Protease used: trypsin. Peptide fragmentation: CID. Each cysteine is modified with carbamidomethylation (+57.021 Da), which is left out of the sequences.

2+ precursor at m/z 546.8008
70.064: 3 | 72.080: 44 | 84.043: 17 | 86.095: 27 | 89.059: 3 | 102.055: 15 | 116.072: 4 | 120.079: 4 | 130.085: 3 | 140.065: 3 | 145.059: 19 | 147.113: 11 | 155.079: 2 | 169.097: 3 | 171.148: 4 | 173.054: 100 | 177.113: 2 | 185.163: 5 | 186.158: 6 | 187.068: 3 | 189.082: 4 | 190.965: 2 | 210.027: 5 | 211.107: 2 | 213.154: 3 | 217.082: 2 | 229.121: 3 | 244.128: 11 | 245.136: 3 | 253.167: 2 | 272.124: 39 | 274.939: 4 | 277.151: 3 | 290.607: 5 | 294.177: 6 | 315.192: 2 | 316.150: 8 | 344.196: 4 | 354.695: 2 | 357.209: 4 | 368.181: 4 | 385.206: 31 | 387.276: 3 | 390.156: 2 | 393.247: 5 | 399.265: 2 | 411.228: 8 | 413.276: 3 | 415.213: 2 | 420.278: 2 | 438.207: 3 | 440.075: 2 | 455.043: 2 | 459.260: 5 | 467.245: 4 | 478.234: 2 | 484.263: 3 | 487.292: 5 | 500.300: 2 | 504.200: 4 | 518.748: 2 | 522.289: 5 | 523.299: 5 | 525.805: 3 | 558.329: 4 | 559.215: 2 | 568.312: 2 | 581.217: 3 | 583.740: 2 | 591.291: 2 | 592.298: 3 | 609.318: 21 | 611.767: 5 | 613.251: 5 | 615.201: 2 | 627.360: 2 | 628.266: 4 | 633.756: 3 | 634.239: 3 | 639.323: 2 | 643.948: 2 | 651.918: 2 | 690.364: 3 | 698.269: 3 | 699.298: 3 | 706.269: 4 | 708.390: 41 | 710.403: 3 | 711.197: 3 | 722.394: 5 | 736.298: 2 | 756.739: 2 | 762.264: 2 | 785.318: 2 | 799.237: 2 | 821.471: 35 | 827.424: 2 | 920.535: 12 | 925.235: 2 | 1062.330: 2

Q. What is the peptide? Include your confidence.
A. (carb)-EVIVSEVFK
How sure: 0.90
Runners-up: none in contention

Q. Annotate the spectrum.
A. 72.080 -> imm V; 84.043 -> imm E-H2O; 86.095 -> imm L/I; 102.055 -> imm E; 120.079 -> imm F; 130.085 -> y1-NH3; 145.059 -> a1; 147.113 -> y1; 173.054 -> b1; 217.082 -> internal SE; 244.128 -> a2; 272.124 -> b2; 277.151 -> y2-NH3; 294.177 -> y2; 316.150 -> internal VSE; 354.695 -> y6 2+; 357.209 -> a3; 385.206 -> b3; 393.247 -> y3; 415.213 -> internal VSEV; 522.289 -> y4; 592.298 -> y5-NH3; 609.318 -> y5; 690.364 -> y6-H2O; 708.390 -> y6; 821.471 -> y7; 920.535 -> y8

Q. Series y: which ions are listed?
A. y1, y2, y3, y4, y5, y6, y7 and y8.

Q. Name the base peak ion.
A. m/z 173.054: b1, the first residue (E), charge 1+.

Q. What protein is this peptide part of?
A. ABC transporter substrate-binding protein (dppA, I3R0P6), residues 372 to 380.

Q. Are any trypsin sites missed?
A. No missed cleavages.